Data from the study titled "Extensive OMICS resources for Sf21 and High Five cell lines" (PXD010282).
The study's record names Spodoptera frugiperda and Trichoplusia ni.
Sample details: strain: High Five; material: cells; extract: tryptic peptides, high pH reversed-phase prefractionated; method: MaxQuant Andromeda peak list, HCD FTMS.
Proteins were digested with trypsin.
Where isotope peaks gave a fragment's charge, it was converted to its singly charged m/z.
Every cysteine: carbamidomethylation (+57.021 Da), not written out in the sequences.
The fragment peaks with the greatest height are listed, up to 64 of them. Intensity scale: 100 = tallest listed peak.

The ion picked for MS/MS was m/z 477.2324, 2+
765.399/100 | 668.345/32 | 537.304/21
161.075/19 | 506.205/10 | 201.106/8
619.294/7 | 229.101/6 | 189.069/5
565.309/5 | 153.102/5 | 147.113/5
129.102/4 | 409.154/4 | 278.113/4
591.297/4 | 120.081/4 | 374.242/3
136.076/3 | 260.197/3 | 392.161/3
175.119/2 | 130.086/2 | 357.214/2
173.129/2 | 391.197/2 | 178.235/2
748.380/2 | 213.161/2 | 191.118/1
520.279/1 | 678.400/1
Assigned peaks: y1 +K = 147.113, y2 +L = 260.197, y3 +N = 374.242, y4 +Y = 537.304, y5 +M = 668.345, y6 +P = 765.399, b2 +GM = 189.069, y1-H2O = 129.102, y1-NH3 = 130.086, y3-NH3 = 357.214, y4-NH3 = 520.279, a2 = 161.075, int(MP-CO) = 201.106, int(MP) = 229.101, int(YN) = 278.113, int(YNL) = 391.197, int(PMY) = 392.161, int(MYN) = 409.154, int(PMYN) = 506.205, int(PMYNL) = 619.294, imm(Y) = 136.076
Ranking:
1. GMPMYNLK	high
Mods: none
Chemical formula: C42H68N10O11S2
Error: -0.8 ppm
Share of listed intensity explained: 90%
Bond coverage: 6 of 7
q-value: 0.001